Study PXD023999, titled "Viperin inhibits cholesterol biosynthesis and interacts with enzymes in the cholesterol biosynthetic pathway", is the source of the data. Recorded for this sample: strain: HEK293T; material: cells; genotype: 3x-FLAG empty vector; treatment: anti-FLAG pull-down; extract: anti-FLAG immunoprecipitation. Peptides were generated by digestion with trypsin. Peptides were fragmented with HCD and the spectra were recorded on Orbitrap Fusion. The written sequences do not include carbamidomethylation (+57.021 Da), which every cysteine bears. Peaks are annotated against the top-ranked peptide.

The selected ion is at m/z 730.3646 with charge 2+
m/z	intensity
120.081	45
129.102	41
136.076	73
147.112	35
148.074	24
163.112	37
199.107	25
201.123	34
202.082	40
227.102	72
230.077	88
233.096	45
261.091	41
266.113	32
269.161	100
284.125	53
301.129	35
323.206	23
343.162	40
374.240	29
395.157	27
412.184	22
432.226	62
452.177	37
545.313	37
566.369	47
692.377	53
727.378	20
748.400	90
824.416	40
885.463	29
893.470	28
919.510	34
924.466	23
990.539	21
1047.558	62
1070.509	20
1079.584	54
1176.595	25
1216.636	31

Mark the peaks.
269.16 y2, 432.23 y3, 545.31 y4, 692.38 y5, 919.51 y7, 990.54 y8, 1047.56 y9, 1176.60 y10, 284.13 b3, 266.11 b3-H2O, 395.16 b4-H2O, 452.18 b5-H2O, 120.08 imm F, 136.08 imm Y

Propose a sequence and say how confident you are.
EGPEGANLFIYHL
Est. probability: 99%
Lower-ranked matches: none close

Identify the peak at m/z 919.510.
That's y7 at m/z 919.510, in other words the last 7 residues (NLFIYHL), charge 1+.

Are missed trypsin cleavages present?
None were missed.

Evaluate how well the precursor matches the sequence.
The m/z calculates to 730.3644, so the error is +0.2 ppm.

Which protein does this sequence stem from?
CUGBP Elav-like family member 1 (CELF1, Q92879), residues 396 to 408 (not unique: other genes encoding it, 1).